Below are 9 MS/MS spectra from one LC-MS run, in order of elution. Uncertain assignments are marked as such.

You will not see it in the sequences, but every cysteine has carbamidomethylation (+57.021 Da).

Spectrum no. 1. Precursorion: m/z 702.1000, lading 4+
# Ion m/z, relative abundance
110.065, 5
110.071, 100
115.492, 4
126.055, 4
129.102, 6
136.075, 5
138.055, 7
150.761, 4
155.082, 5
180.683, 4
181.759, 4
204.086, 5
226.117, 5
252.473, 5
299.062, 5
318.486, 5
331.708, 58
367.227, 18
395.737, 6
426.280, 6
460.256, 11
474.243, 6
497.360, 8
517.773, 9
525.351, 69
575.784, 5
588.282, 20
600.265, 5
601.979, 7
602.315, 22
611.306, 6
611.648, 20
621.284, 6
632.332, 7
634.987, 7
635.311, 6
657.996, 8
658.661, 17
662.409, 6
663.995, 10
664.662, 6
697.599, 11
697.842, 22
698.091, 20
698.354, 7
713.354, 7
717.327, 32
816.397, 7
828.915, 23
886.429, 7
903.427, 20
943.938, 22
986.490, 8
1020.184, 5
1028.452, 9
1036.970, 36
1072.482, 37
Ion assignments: y5 474.243, y6 +N 588.282, y7 +E 717.327, y8 +V 816.397, y9 +S 903.427, y17++ 828.915, y18++ +D 886.429, y19++ +D 943.938, y21++ +GE 1036.970, y22++ +A 1072.482, b4 426.280, b5 +V 525.351, b6 +H 662.409, b6++ 331.708, b7++ +A 367.227, b8++ +G 395.737, b9++ +E 460.256, b10++ +D 517.773, b18+++ 611.306, b19+++ +A 634.987, b20+++ +S 663.995, y12-NH3++ 600.265, y21-NH3++ 1028.452, b20-H2O++ 986.490, prec-H2O++++ 697.599, prec-NH3++++ 697.842, immonium H 110.071, prec-NH3++++ isotope 698.091
Candidates, best first:
1. RAVVVHAGEDDLGRGGNQASVENGNAGR | secure

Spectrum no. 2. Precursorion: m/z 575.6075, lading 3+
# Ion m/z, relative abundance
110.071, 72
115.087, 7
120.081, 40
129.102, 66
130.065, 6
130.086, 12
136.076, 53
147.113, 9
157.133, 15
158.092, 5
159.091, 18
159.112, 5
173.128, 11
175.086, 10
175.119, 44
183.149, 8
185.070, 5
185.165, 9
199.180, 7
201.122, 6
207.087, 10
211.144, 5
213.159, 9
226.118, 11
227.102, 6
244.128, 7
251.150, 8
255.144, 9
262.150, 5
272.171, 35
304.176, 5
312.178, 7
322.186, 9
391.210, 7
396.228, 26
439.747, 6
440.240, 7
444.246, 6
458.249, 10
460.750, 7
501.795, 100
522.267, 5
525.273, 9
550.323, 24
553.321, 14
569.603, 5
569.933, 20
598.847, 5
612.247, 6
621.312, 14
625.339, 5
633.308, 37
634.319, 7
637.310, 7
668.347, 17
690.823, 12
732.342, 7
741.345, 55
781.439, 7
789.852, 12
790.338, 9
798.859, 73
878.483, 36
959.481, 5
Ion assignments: y1 +R 175.119, y2 +F 322.186, y4 +EA 522.267, y6++ +IR 396.228, y7++ +E 460.750, y8++ +E 525.273, y10++ +SE 633.308, y11++ +D 690.823, y12++ +T 741.345, y13++ +D 798.859, b2 +KD 244.128, y1-NH3 158.092, y2-H2O 304.176, y12-H2O++ 732.342, y13-H2O++ 789.852, y13-NH3++ 790.338, b2-H2O 226.118, b2-NH3 227.102, prec-H2O+++ 569.603, prec-NH3+++ 569.933, immonium F 120.081
Candidates, best first:
1. KDTDSEEEIREAFR | secure

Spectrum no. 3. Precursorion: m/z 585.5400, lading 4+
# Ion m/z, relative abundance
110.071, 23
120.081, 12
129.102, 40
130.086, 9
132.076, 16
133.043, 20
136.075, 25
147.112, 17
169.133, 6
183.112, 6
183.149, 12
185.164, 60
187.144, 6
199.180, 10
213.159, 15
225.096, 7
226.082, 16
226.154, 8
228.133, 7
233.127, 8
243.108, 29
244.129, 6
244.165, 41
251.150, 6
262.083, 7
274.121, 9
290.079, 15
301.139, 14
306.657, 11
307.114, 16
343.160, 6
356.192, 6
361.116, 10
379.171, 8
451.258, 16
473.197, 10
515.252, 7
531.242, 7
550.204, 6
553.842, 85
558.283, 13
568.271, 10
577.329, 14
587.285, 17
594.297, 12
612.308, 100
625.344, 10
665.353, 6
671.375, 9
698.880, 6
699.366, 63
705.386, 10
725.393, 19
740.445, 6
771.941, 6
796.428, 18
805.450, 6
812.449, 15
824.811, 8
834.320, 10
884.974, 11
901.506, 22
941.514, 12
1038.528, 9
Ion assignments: y1 +K 147.112, y5 515.252, y6 +P 612.308, y6++ 306.657, y7 +L 725.393, y8 +A 796.428, y10 +NQ 1038.528, b2 +KD 244.129, b5 +DGG 473.197, b7 +II 699.366, b8 +I 812.449, y1-H2O 129.102, y1-NH3 130.086, y6-H2O 594.297, b6-H2O 568.271, int(GGI) 228.133, int(DGGI) 343.160, int(CEA) 361.116, int(PSGH) 379.171, immonium H 110.071, immonium C(cam) 133.043
Candidates, best first:
1. KDDGGIIICEAQNQALPSGHSK picked at isotope +1 | uncertain
2. KDDGGIIICEAQ(+0.98)NQALPSGHSK | outside chance

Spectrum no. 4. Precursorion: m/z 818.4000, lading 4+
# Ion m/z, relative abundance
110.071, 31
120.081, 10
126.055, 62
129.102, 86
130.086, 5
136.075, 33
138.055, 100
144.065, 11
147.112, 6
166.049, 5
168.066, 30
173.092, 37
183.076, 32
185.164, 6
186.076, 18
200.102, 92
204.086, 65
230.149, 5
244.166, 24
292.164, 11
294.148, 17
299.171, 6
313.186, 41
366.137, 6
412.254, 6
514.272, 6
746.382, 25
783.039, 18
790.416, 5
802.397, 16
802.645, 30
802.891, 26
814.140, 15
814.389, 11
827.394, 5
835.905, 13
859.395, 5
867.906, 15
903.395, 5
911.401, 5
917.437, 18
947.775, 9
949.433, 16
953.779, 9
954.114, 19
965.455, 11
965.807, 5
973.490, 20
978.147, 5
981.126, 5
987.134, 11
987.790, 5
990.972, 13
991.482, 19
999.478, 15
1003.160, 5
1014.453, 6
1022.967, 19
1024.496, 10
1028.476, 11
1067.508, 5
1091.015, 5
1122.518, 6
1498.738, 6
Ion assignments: y1 +K 147.112, y2 +M(+15.99) 294.148, y14++ 867.906, y15++ +Y 949.433, y16++ +F 1022.967, y18++ +AQ 1122.518, y23+++ 953.779, y25+++ +LV 1024.496, b2 +AQ 200.102, b3 +L 313.186, b4 +V 412.254, b9++ 514.272, y1-H2O 129.102, y1-NH3 130.086, y2-CH4SO 230.149, y14-CH4SO++ 835.905, y14-NH3++ 859.395, y15-CH4SO++ 917.437, y16-CH4SO++ 990.972, y16-NH3++ 1014.453, b2-NH3 183.076, prec-CH4SO++++ 802.397, prec-NH3++++ 814.140, immonium H 110.071, immonium F 120.081, immonium Y 136.075, prec-CH4SO++++ isotope 802.645, prec-CH4SO++++ 2nd isotope 802.891, prec-NH3++++ isotope 814.389, y23+++ isotope 954.114, y16-CH4SO++ isotope 991.482
Candidates, best first:
1. AQLVKEDKDAQFYCELNYRLPSGNHM(+15.99)K | probable

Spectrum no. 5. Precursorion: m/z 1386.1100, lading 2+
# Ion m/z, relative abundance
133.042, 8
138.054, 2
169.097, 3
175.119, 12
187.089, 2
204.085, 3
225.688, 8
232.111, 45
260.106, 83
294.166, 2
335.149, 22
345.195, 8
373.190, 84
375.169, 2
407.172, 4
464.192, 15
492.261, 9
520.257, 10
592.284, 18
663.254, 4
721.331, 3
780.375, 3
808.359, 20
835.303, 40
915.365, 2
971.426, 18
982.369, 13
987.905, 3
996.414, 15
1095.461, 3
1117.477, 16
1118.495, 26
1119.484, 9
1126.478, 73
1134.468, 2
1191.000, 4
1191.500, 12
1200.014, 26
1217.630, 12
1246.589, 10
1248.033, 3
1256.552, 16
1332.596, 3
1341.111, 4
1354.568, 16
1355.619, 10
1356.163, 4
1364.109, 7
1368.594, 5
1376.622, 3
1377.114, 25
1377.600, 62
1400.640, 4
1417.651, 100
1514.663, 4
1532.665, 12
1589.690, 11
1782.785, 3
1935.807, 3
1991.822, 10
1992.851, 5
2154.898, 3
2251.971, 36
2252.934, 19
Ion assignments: y1 +R 175.119, y2 +C 335.149, y3 +E 464.192, y4 +K 592.284, y5 +E 721.331, y6 +S 808.359, y7 +Y 971.426, y8 +F 1118.495, y9 +K 1246.589, y11 +GN 1417.651, y12 +N(+0.98) 1532.665, y13 +G 1589.690, y17 1991.822, y17++ 996.414, y18 +Y 2154.898, y19 +P 2251.971, y19++ 1126.478, y20++ +F 1200.014, y21++ +L 1256.552, b2 +CV 260.106, b3 +L 373.190, b4 +F 520.257, b6 +PY 780.375, b12 1354.568, y11-NH3 1400.640, y12-H2O 1514.663, y17-NH3++ 987.905, y19-H2O++ 1117.477, y20-H2O++ 1191.000, y20-NH3++ 1191.500, y21-NH3++ 1248.033, b16-H2O 1782.785, a1 133.042, a2 232.111, a3 345.195, a4 492.261, prec-H2O++ 1377.114, prec-NH3++ 1377.600, int(PYGG) 375.169, int(PYGGCQ) 663.254
Candidates, best first:
1. CVLFPYGGCQGN(+0.98)GNKFYSEKECR | secure

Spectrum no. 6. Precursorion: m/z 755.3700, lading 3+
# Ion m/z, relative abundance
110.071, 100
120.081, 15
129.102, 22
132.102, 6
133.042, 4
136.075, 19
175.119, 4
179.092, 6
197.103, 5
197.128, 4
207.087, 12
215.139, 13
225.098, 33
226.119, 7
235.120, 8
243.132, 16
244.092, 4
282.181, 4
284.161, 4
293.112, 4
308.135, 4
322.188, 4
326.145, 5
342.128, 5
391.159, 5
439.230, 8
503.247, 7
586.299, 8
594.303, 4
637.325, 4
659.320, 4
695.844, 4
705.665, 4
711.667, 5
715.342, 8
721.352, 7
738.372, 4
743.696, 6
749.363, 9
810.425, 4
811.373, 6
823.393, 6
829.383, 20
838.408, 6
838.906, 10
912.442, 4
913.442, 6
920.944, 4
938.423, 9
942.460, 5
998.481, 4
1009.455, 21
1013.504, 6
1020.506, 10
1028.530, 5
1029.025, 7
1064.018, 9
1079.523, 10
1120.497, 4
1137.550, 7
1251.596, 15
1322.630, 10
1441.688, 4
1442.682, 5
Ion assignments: y1 +L 132.102, y6 823.393, y7 +D 938.423, y8 +A 1009.455, y9 +K 1137.550, y10 +N 1251.596, y11 +A 1322.630, y15++ 913.442, y17++ +TI 1020.506, y18++ +S 1064.018, b2 +HS 225.098, b3 +T 326.145, b4 +I 439.230, b5 +F 586.299, b6 +E 715.342, b7 +N 829.383, b8 +L 942.460, b9 +A 1013.504, b13++ 721.352, b16++ +RDQ 920.944, y2-H2O 243.132, b2-H2O 207.087, b3-H2O 308.135, b7-H2O 811.373, b16-NH3++ 912.442, a2 197.103, prec-H2O+++ 749.363, int(TI-H2O) 197.128, int(TI) 215.139, int(EN) 244.092, int(YE) 293.112, int(FEN) 391.159, immonium H 110.071, immonium F 120.081, immonium Y 136.075
Candidates, best first:
1. HSTIFENLANKADRDQYEL | secure

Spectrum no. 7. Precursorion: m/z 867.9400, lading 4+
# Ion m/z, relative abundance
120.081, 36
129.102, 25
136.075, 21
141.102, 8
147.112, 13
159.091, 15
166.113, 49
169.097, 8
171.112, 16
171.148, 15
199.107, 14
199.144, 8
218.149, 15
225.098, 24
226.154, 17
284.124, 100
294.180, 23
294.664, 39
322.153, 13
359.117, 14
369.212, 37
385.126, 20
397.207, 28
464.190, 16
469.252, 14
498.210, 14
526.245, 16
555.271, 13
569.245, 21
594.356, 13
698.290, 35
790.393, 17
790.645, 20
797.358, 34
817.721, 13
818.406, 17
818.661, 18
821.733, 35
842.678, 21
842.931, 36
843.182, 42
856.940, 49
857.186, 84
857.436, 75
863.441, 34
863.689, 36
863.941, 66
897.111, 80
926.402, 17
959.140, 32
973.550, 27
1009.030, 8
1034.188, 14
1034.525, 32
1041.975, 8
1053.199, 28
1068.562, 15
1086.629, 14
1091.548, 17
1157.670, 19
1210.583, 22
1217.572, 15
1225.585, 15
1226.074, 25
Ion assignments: y2++ +RR 166.113, y4++ +QE 294.664, y8++ 526.245, y22+++ 821.733, y24+++ +PE 897.111, y25+++ +W 959.140, y27+++ +PK 1034.188, y28+++ +G 1053.199, y30++++ +PL 842.678, b2 +TP 199.107, b4 +LG 369.212, b6 +PK 594.356, b3-H2O 294.180, a2 171.112, prec-H2O++++ 863.441, prec-NH3++++ 863.689, int(PGE) 284.124, int(GPKW) 469.252, immonium F 120.081, immonium Y 136.075, immonium W 159.091, y30++++ isotope 842.931, y30++++ 2nd isotope 843.182, prec-NH3++++ isotope 863.941, y27+++ isotope 1034.525
Candidates, best first:
1. TPLGPKWPEPVFGRLASPGFPGEYANDQERR | probable

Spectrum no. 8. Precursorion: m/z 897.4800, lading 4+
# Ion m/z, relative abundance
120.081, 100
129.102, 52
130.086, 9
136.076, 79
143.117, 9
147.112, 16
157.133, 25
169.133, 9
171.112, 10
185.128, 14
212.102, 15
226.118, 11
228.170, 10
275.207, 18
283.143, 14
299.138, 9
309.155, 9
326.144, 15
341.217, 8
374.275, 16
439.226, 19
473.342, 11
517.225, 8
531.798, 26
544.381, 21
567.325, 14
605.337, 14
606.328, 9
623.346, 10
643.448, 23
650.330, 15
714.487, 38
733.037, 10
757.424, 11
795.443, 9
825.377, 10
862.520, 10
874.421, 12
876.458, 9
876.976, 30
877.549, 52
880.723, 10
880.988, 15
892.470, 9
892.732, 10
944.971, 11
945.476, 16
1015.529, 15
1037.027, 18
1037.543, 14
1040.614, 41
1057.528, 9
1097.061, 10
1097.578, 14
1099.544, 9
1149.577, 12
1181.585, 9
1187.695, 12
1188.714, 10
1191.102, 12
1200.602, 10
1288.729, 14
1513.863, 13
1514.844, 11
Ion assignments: y1 +K 147.112, y2 +K 275.207, y3 +V 374.275, y4 +V 473.342, y5 +A 544.381, y6 +V 643.448, y7 +A 714.487, y8 +Y 877.549, y9 +Y 1040.614, y10 +F 1187.695, y11 +T 1288.729, y13++ +PQ 757.424, y18++ 1015.529, y19++ +Y 1097.061, b2 +LA 185.128, b6 623.346, b19++ 1037.027, b21++ +PQ 1149.577, y1-H2O 129.102, y1-NH3 130.086, b6-H2O 605.337, b6-NH3 606.328, b22-H2O++ 1191.102, a2 157.133, prec-H2O++++ 892.732, int(VA-CO) 143.117, int(VA) 171.112, int(PN) 212.102, int(PQ) 226.118, int(VK) 228.170, int(PNN) 326.144, int(AVAV) 341.217, int(PNNL) 439.226, int(PNNLK) 567.325, immonium F 120.081, immonium Y 136.076
Candidates, best first:
1. LAPNNLKPVVAEFYGSKEDPQTFYYAVAVVKK picked at isotope +1 | probable

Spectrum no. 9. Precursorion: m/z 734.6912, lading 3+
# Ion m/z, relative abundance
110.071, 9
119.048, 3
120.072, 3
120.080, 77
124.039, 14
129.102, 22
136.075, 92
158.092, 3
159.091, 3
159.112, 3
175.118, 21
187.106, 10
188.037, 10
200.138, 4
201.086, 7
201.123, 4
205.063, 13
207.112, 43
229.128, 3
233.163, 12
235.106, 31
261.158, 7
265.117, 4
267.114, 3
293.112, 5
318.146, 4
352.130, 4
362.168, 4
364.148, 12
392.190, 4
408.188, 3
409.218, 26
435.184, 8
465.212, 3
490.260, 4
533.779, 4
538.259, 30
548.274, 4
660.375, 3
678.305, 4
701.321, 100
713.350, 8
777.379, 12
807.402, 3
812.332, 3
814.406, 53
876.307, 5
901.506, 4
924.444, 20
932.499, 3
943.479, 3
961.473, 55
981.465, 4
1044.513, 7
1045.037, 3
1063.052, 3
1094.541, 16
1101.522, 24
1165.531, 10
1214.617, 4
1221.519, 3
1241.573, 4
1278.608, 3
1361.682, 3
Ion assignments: y1 +R 175.118, y3 +YA 409.218, y4 +E 538.259, y5 +Y 701.321, y6 +L 814.406, y7 +F 961.473, y9 +GM(+15.99) 1165.531, y10 +L 1278.608, y11++ +F 713.350, b2 +YA 235.106, b3 +E 364.148, b4 +A 435.184, b6 +KD 678.305, b7 +V 777.379, b8 +F 924.444, b10 +LG 1094.541, b11 +M(+15.99) 1241.573, y1-NH3 158.092, y2-NH3 229.128, y3-NH3 392.190, y8-CH4SO 1044.513, y10-CH4SO 1214.617, y11-CH4SO 1361.682, a2 207.112, prec++ 1101.522, int(AK) 200.138, int(AE) 201.086, int(GM(+15.99)) 205.063, int(FL-CO) 233.163, int(FL) 261.158, int(YE-CO) 265.117, int(YE) 293.112, int(LGM(+15.99)) 318.146, int(GM(+15.99)F) 352.130, int(DVF) 362.168, int(FLGM(+15.99)) 465.212, int(KDVF) 490.260, immonium F 120.080, immonium Y 136.075
Candidates, best first:
1. YAEAKDVFLGM(+15.99)FLYEYAR | secure

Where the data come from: Taxonomy: Homo sapiens. Sample details: material: urine; clinical group: healthy; extract: protein fraction (ultrafiltration retentate, digested); fraction: fraction 7-9; method: LC-MS/MS, Q Exactive. Fragmentation method: HCD.